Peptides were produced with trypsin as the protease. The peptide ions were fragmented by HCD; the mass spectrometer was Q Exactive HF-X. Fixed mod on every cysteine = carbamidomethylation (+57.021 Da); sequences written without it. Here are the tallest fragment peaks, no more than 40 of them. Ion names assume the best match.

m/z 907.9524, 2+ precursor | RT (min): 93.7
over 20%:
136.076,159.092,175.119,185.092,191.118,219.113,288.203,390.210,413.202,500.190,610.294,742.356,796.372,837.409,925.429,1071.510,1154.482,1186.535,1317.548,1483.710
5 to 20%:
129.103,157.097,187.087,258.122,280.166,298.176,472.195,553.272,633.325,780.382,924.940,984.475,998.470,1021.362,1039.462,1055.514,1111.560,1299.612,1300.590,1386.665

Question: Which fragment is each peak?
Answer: b2 = 219.113; y13 = 1483.710; y2 = 288.203; a2 = 191.118; y10 = 1186.535; y13++ = 742.356; y9 = 1071.510; y7 = 837.409; y1 = 175.119; internal PS = 185.092; internal PSID = 413.202; y12 = 1386.665; y8 = 984.475; y11 = 1299.612; internal PS-CO = 157.097; internal IPS-H2O = 280.166; y6 = 780.382; internal IPS = 298.176; y5 = 633.325

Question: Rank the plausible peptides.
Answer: AFIPSIDSFGFETDLR, secure

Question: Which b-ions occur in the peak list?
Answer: b2.